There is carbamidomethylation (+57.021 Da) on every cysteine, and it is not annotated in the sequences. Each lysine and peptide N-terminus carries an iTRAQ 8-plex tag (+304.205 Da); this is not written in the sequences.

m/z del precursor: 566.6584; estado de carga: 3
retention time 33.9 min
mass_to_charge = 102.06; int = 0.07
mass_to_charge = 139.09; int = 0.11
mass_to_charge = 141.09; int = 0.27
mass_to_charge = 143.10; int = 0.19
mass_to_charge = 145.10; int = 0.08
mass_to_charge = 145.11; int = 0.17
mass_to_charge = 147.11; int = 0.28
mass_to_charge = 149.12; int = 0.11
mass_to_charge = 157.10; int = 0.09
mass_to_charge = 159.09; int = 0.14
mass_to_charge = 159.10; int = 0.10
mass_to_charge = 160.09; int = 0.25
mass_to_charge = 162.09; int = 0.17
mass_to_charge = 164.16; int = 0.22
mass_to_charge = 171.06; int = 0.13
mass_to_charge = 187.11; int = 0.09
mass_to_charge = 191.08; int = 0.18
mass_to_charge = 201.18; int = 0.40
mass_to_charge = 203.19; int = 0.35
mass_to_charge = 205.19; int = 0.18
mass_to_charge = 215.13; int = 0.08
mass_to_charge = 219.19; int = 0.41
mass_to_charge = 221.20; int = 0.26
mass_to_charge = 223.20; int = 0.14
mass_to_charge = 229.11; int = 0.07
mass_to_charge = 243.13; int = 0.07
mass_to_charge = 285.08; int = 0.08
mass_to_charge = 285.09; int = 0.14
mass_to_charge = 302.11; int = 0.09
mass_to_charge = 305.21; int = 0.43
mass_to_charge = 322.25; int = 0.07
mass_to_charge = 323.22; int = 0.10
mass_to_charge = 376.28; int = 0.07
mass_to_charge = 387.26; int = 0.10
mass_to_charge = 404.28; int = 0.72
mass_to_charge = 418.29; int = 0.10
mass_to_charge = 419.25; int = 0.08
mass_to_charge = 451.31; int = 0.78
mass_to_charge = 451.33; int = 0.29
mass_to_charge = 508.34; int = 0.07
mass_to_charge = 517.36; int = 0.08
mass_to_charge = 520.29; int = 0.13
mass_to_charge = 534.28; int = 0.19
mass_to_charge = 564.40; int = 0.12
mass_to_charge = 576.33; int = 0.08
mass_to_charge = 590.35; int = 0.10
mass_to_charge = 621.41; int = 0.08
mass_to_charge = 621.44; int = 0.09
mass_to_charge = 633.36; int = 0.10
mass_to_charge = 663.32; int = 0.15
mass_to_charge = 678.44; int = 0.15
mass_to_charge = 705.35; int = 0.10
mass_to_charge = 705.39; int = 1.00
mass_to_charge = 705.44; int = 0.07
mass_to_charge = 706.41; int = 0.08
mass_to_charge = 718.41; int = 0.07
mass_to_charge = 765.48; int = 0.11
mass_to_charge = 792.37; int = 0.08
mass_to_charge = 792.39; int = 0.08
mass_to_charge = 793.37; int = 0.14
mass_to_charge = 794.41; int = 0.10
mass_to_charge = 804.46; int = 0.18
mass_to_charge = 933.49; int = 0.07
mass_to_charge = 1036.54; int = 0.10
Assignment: VWDVESGGLK (99%)
Mods: only the fixed ones
Share of listed intensity explained: 35%
From protein: Ribosome biogenesis protein WDR12 (Wdr12, Q9JJA4)
Residues: 282-291
Organism: Mus musculus
Order not shown by the fragments: W2-D3
Peaks accounted for: 451.31 y1 | 564.40 y2 | 621.41 y3 | 678.44 y4 | 765.48 y5 | 404.28 b1 | 705.39 b3 | 804.46 b4 | 933.49 b5 | 376.28 a1 | 102.06 immonium E | 159.09 immonium W | 305.21 tag ion

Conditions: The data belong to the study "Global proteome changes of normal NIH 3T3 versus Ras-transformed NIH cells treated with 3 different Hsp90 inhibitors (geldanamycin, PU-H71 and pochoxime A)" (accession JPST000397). organism=Mus musculus. Conditions of this sample: material: cultured fibroblast cells; time: 24 h treatment; medium: DMEM with 10% fetal bovine serum; mixed in run: normal NIH-3T3 and Ras-transformed NIH-3T3 cells treated with vehicle (DMSO), geldanamycin, PU-H71 or pochoxime A. Enzyme: trypsin. MS/MS acquired on TripleTOF 5600.